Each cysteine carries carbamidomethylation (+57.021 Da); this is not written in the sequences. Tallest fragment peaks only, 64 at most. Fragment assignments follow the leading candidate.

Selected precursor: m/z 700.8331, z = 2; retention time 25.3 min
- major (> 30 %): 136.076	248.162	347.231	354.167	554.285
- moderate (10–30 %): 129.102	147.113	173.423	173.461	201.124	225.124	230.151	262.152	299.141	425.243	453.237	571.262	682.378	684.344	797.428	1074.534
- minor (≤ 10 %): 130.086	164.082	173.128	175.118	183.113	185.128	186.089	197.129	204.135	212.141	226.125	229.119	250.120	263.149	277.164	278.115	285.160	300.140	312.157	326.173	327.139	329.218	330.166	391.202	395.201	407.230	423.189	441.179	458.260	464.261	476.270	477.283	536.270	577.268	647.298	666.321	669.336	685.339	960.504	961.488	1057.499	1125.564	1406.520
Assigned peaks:
* 175.118 = y(1)
* 262.152 = y(2)
* 571.262 = y(5)
* 684.344 = y(6)
* 797.428 = y(7)
* 960.504 = y(8)
* 1074.534 = y(9)
* 327.139 = b(2)
* 441.179 = b(3)
* 1057.499 = y(9)-NH3
* 299.141 = a(2)
* 391.202 = NYL internal
* 136.076 = immonium Y
Proposed sequence: YYNYLIGHN(deam)SR - probable
Mods: deamidation on N9
Monoisotopic mass: 1399.6521 Da
Bond coverage: 7 of 10
From protein: DegT/DnrJ/EryC1/StrS aminotransferase family protein (degT, D5RFH1)
Residues: 257-267
Protein's organism: Fusobacterium nucleatum
Precursor neutral mass: 1399.652 Da
Order taken from the database: G7-N9

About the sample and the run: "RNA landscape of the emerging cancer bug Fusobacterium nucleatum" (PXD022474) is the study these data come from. The material is from Fusobacterium nucleatum subsp. nucleatum ATCC 23726. Recorded for this sample: strain: ATCC 23726. Cleavage enzyme: trypsin. Setup: Orbitrap Fusion, HCD.